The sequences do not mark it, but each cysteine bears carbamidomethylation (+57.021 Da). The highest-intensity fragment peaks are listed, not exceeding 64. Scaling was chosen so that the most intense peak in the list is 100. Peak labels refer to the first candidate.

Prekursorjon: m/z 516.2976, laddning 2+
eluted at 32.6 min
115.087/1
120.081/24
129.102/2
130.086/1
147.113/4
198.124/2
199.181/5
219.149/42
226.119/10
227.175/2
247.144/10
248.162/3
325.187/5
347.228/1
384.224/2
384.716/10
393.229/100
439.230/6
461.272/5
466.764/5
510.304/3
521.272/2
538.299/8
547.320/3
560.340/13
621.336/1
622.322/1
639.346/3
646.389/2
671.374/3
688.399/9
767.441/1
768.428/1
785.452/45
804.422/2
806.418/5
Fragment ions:
y1 +K: 147.113
y2 +T: 248.162
y3 +V: 347.228
y4 +N: 461.272
y5 +V: 560.340
y6 +Q: 688.399
y7 +P: 785.452
y7^2: 393.229
y8^2 +F: 466.764
b2 +VF: 247.144
y1-18: 129.102
y1-17: 130.086
y6-17: 671.374
y7-18: 767.441
y7-17: 768.428
y7-18^2: 384.224
y7-17^2: 384.716
a2: 219.149
internal-PQ-28: 198.124
internal-PQ: 226.119
internal-PQV: 325.187
internal-PQVN: 439.230
internal-PQVNV: 538.299
internal-PQVNVT: 639.346
imm(F): 120.081
Candidates:
#1 VFPQVNVTK (confidence 0.99)
Modifications: none
Elemental formula: C48H78N12O13
Precursor error: -0.5 ppm
Bond coverage: 8 of 8

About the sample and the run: The sample: run type: standard. How were the ions fragmented? By HCD. Origin: chemical peptide synthesis.